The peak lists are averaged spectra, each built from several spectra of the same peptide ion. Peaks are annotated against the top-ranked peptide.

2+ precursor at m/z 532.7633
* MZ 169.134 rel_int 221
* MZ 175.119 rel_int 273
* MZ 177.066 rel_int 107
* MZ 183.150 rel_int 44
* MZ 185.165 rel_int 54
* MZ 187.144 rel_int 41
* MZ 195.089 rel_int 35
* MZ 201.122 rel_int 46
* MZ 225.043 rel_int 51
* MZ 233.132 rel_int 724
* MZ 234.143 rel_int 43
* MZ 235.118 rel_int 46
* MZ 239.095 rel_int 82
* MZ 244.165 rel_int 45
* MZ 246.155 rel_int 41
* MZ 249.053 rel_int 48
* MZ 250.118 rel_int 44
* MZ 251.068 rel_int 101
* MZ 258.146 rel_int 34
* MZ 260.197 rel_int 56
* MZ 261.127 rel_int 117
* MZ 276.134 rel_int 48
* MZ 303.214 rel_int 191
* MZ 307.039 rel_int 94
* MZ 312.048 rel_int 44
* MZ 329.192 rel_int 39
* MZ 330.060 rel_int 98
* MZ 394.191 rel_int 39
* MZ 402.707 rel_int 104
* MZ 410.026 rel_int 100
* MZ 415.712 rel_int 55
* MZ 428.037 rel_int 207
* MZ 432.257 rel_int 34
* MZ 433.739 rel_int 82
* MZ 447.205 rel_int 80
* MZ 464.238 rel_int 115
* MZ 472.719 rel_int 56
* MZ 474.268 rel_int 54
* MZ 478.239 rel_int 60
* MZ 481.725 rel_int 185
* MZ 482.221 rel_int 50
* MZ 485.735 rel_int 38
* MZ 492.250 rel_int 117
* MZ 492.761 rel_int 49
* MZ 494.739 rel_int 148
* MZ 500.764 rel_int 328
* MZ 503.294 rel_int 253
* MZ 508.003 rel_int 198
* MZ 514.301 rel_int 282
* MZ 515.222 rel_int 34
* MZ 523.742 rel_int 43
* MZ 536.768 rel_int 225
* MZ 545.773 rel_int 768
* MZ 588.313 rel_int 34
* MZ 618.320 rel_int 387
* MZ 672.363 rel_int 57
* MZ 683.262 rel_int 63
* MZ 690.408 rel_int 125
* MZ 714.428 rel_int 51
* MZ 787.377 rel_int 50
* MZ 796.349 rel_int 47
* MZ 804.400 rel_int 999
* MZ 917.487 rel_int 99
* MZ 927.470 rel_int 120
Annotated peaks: y1+ = 175.119, y2+ = 303.214, y3+ = 432.257, y4+ = 503.294, y5+ = 618.320, y6+ = 804.400, y6++ = 402.707, y7+ = 917.487, b2+ = 261.127, b3+ = 447.205, y6-NH3+ = 787.377, y6-NH3++ = 394.191, a2+ = 233.132, parent-CH4SO++ = 500.764
Best candidate: M(+15.99)IWDAEKR, near certain
Formula: C46H73N13O14S; Calculated monoisotopic mass: 1063.5121 Da; Intensity explained: 43%; Protein: Cysteine synthase A (cysK, P0ABK5); Taxon: Escherichia coli; Stretches of unproven order: none

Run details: Derived from Escherichia coli. The fragments were produced by HCD.